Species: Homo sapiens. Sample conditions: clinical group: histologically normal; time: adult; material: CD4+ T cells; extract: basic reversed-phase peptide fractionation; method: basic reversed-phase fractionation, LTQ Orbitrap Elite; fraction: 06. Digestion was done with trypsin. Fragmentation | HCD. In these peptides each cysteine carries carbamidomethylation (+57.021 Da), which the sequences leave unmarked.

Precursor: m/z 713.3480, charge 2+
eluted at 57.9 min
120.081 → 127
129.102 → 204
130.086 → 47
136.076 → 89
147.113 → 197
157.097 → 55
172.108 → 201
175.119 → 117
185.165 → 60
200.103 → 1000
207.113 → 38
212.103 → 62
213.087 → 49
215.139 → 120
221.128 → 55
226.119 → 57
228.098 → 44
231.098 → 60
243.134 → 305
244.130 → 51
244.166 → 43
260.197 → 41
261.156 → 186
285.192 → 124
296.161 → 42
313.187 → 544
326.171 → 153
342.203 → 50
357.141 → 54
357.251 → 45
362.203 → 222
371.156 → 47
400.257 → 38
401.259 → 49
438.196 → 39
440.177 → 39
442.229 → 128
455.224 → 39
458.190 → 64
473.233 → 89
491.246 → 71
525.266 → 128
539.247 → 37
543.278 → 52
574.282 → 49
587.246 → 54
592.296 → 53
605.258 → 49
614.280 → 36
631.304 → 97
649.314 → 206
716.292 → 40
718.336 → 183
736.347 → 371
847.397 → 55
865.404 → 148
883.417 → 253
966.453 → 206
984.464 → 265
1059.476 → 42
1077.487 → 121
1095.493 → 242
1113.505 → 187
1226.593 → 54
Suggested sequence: [Carbamyl]-GVLETFSGTETNK
Assignment confidence: almost certain
Chemical formula: C60H96N16O24; Precursor error: +2.2 ppm; Bond coverage: 11 of 12; Protein match: GTP:AMP phosphotransferase AK3, mitochondrial (AK3, Q9UIJ7)
Peak identities:
147.113 y(1)
261.156 y(2)
362.203 y(3)
491.246 y(4)
592.296 y(5)
649.314 y(6)
736.347 y(7)
883.417 y(8)
984.464 y(9)
1113.505 y(10)
1226.593 y(11)
200.103 b(2)
313.187 b(3)
442.229 b(4)
543.278 b(5)
129.102 y(1)-H2O
130.086 y(1)-NH3
244.130 y(2)-NH3
473.233 y(4)-H2O
574.282 y(5)-H2O
631.304 y(6)-H2O
718.336 y(7)-H2O
865.404 y(8)-H2O
966.453 y(9)-H2O
1095.493 y(10)-H2O
525.266 b(5)-H2O
172.108 a(2)
285.192 a(3)
213.087 int. ET-H2O
215.139 int. LE-CO
231.098 int. ET
243.134 int. LE
342.203 int. VLE
120.081 immonium F